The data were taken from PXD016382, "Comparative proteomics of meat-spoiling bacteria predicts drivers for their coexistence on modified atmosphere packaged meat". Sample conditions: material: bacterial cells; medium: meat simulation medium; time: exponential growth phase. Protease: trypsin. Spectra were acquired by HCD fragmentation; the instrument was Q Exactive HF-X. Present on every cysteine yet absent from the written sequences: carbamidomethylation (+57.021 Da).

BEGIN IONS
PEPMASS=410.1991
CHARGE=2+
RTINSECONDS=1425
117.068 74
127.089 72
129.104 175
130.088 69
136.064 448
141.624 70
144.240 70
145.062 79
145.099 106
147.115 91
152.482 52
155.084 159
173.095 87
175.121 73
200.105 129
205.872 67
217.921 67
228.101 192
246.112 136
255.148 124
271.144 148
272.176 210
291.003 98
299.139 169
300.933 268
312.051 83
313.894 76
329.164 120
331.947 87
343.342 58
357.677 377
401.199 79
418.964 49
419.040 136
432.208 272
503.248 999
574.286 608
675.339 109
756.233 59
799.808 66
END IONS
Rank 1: SGTAACPR (0.99)
PTMs: only the fixed ones | Formula: C31H54N12O12S | Protein: Large ribosomal subunit protein uL18 (rplR, A0A1D2LJI8) | Protein positions: 23-30 | Organism: Brochothrix thermosphacta | Residues the ladder does not order: S1-G2
Marked peaks: 175.121 = y1, 272.176 = y2, 432.208 = y3, 503.248 = y4, 574.286 = y5, 675.339 = y6, 145.062 = b2, 246.112 = b3, 255.148 = y2-NH3, 329.164 = y6-H2O²⁺, 357.677 = y7-H2O²⁺, 228.101 = b3-H2O, 299.139 = b4-H2O, 117.068 = a2, 401.199 = p-H2O²⁺, 145.099 = internal TA-CO, 155.084 = internal TA-H2O, 173.095 = internal TA